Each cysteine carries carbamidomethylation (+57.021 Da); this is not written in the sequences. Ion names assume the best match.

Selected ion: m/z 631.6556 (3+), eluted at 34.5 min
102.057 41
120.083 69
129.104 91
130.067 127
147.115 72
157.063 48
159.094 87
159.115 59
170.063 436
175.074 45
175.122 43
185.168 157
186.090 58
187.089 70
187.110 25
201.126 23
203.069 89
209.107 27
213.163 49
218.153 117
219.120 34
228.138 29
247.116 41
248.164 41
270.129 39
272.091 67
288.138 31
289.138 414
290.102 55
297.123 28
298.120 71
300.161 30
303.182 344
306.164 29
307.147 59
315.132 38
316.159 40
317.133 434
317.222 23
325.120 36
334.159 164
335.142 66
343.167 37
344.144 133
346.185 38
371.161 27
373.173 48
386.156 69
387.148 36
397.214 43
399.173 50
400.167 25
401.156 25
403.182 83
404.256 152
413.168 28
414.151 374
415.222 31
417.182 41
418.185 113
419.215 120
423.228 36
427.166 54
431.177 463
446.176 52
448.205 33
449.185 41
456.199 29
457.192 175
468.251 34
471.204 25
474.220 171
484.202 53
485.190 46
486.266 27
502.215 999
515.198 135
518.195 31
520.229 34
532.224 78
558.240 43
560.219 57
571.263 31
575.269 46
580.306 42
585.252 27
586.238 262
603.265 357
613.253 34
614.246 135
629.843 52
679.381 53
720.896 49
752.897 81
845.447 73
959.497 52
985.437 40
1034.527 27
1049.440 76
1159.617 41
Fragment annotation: 147.115 = y_1 +K; 248.164 = y_2 +T; 845.447 = y_7; 423.228 = y_7++; 959.497 = y_8 +N; 1159.617 = y_10 +TV; 580.306 = y_10++; 629.843 = y_11++ +V; 679.381 = y_12++ +V; 752.897 = y_13++ +M(+15.99); 203.069 = b_2 +SD; 290.102 = b_3 +S; 129.104 = y_1-H2O; 474.220 = y_4-NH3; 720.896 = y_13-CH4SO++; 272.091 = b_3-H2O; 371.161 = b_4-H2O; 518.195 = b_5-H2O; 175.074 = a_2; 102.057 = imm. E
Putative peptide: SDSVM(+15.99)VVTVNPEKNETK (90%)
Modified residues: oxidation on M5; Elemental formula: C78H133N21O31S; Share of listed intensity explained: 13%; Cleavages seen: 10 of 16; Measured neutral mass: 1891.945 Da; Residues the ladder does not order: S1-D2, T8-V9, P11-E15

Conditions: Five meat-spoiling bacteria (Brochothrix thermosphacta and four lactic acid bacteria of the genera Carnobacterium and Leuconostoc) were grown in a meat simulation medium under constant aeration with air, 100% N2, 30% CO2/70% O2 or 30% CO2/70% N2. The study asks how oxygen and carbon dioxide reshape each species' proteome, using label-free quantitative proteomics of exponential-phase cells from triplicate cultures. Sample conditions: material: bacterial cells; medium: meat simulation medium; time: exponential growth phase. Proteolytic enzyme: trypsin. MS/MS on Q Exactive HF-X, fragmentation by HCD.